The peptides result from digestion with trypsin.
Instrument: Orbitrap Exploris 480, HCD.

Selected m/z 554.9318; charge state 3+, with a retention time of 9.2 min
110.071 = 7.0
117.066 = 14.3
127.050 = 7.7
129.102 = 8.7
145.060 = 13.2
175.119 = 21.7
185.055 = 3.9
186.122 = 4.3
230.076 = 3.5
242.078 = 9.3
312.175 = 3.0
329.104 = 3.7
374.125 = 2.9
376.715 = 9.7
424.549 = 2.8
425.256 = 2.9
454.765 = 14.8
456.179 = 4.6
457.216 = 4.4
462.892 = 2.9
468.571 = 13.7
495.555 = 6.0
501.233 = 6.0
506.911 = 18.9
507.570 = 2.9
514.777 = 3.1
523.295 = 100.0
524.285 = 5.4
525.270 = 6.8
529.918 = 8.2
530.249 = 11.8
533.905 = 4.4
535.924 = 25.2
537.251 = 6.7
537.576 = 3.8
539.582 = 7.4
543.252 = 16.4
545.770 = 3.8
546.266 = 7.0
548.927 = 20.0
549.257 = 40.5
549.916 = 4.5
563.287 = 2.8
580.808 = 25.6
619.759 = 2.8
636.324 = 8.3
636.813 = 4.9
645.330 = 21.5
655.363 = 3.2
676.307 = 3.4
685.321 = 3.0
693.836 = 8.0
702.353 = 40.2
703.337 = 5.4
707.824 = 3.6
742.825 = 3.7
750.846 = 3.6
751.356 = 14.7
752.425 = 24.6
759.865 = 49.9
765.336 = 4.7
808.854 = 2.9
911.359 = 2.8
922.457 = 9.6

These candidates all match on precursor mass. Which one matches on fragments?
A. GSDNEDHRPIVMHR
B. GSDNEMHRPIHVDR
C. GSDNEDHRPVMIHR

C, that is, GSDNEDHRPVMIHR. b and y ion matches: 16 for A, 7 for B and 18 for C.

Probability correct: 0.99
Fragment matches:
imm(H): 110.071
a2: 117.066
b2-H2O: 127.050
b2: 145.060
y1: 175.119
internal DN: 230.076
b3-H2O: 242.078
y2: 312.175
b4: 374.125
y6 2+: 376.715
y3: 425.256
y7 2+: 454.765
b8 2+: 456.179
y11 3+: 468.571
y12 3+: 506.911
y8-NH3 2+: 514.777
y8 2+: 523.295
y13 3+: 535.924
p-H2O 3+: 548.927
p-NH3 3+: 549.257
y9 2+: 580.808
b11 2+: 619.759
y10-H2O 2+: 636.324
y10-NH3 2+: 636.813
y10 2+: 645.330
y5: 655.363
b12 2+: 676.307
y11-NH3 2+: 693.836
y11 2+: 702.353
y12-NH3 2+: 751.356
y6: 752.425
y12 2+: 759.865
b8: 911.359